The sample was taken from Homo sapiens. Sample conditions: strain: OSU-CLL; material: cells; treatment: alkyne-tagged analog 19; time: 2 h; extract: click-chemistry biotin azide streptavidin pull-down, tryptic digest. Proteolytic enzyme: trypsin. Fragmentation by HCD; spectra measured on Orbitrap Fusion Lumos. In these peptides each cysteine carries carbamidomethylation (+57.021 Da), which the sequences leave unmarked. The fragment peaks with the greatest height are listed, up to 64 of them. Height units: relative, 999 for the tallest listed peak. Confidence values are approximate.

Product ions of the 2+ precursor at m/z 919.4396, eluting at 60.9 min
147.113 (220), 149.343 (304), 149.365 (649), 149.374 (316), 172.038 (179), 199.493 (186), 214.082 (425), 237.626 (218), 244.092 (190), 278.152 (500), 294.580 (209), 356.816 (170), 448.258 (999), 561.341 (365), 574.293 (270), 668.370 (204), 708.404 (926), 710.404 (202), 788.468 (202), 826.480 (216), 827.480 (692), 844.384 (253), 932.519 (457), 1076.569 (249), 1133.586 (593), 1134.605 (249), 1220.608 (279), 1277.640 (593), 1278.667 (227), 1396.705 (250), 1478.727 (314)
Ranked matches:
  SSGAGGGSGSGGSGSGGLIGLMK [very strong, 99%]
Modifications: none
Molecular formula: C72H124N24O30S
Calculated monoisotopic mass: 1836.8636 Da
Precursor mass error: +0.6 ppm
Matched intensity: 47%
Cleavages seen: 11 of 22
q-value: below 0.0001
Observed mass: 1836.865 Da
Annotated peaks: y4 448.258; y13 1133.586; y15 1277.640; y2 278.152; y10 932.519; b3-H2O 214.082; y5 561.341; y18 1478.727; y14 1220.608; y12 1076.569; y1 147.113; y8 788.468